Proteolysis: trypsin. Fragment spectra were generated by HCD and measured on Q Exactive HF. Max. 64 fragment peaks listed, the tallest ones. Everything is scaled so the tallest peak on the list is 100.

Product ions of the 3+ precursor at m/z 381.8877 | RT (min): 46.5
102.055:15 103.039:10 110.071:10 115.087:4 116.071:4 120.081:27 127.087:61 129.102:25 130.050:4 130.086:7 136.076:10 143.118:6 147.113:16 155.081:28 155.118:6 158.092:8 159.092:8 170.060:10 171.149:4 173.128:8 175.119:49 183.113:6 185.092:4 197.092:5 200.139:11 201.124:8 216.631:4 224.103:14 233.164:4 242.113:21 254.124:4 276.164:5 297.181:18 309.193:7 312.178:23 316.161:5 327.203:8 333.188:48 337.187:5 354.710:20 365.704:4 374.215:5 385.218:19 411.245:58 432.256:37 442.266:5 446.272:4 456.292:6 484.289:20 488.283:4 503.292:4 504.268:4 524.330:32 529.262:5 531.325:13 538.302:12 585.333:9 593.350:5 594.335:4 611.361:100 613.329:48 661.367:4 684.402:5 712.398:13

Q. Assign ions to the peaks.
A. 175.12 y1 +R, 276.16 y2 +T, 333.19 y3 +G, 432.26 y4 +V, 216.63 y4(2+), 531.33 y5 +V, 385.22 b3 +RVE, 484.29 b4 +V, 613.33 b5 +E, 712.40 b6 +V, 158.09 y1-NH3, 316.16 y3-NH3, 120.08 b2-NH3(2+), 456.29 a4, 585.33 a5, 684.40 a6, 102.06 immonium E

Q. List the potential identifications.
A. RVEVEVVGTR
Reliability: 99%

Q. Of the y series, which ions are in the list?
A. y1, y2, y3, y4 and y5.